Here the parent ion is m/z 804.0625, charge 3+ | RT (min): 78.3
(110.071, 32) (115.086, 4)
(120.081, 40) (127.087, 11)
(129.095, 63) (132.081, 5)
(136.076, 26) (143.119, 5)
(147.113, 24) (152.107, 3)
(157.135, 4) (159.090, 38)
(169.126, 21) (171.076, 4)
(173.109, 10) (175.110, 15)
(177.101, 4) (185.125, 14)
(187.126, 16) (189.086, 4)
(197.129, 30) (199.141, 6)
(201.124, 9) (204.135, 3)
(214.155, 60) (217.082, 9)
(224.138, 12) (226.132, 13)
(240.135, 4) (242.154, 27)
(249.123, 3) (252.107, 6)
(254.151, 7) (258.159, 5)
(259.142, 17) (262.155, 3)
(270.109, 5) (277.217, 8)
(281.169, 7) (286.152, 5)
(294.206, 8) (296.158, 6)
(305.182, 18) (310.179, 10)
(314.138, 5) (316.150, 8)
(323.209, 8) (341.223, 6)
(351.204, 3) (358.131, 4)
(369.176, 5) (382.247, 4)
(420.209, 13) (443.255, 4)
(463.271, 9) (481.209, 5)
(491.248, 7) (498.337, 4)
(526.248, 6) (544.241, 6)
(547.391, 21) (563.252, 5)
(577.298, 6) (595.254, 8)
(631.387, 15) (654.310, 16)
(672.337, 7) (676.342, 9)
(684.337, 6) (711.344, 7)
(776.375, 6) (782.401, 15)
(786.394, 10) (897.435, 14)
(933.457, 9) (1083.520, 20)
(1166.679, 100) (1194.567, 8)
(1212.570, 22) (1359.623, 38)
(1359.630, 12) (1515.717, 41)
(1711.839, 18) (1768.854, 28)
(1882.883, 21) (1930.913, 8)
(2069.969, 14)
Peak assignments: 147.113 (y1 +K); 305.182 (y3 +GT); 420.209 (y4 +N[Deamidated]); 491.248 (y5 +A); 654.310 (y6 +Y); 782.401 (y7 +K); 897.435 (y8 +D); 1083.520 (y9 +W); 1212.570 (y10 +E); 1359.623 (y11 +F); 1515.717 (y13 +GV); 1711.839 (y15 +PV); 1768.854 (y16 +G); 2069.969 (y18 +WN[Deamidated]); 242.154 (b2 +QI); 341.223 (b3 +V); 933.457 (y17-H2O²⁺); 224.138 (b2-H2O); 323.209 (b3-H2O); 214.155 (a2); 197.129 (internal PV); 254.151 (internal GPV); 270.109 (internal N[Deamidated]GP); 369.176 (internal N[Deamidated]GPV); 120.081 (Imm-F); 136.076 (Imm-Y); 159.090 (Imm-W)
Call: QIVWN[Deamidated]GPVGVFEWDKYAN[Deamidated]GTK, probability 95%
Chemical formula: C113H160N26O33
Precursor mass error: +0.6 ppm
Bond coverage: 15 of 20
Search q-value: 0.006
Order not fixed by the main ion series: Q1-I2, W4-N5, P7-V8, G9-V10, G19-T20

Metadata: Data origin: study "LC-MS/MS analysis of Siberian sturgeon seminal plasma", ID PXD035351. Taxonomy: Acipenser baerii. Sample details: material: seminal plasma; treatment: LH-RH injection. The protease here was trypsin. Spectrometer: Orbitrap Exploris 480.